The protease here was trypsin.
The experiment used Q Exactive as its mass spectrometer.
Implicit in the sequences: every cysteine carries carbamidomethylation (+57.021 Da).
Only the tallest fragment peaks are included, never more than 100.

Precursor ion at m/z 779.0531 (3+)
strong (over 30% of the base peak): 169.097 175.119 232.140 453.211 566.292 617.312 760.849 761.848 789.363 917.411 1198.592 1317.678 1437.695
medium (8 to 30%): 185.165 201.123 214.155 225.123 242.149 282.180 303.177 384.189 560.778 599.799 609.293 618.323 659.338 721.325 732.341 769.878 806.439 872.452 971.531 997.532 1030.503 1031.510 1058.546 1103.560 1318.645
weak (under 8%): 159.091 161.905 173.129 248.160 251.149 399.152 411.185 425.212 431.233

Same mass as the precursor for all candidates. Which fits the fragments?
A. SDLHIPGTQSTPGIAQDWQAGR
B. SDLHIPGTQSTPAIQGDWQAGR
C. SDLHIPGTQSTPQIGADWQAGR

The answer is B. b and y ion matches: 10 for A, 13 for B and 10 for C.

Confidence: 99%
Ions assigned:
immonium W	159.091
int(PA)	169.097
y1	175.119
int(IQ-CO)	214.155
y2	232.140
int(IQ)	242.149
int(LH)	251.149
int(PAI)	282.180
y3	303.177
int(PGTQ)	384.189
a4	425.212
y4	431.233
b4	453.211
b5	566.292
y11²⁺	599.799
b12-NH3²⁺	609.293
y5	617.312
y6	732.341
y7	789.363
y8	917.411
y9	1030.503
y9+i	1031.510
y11	1198.592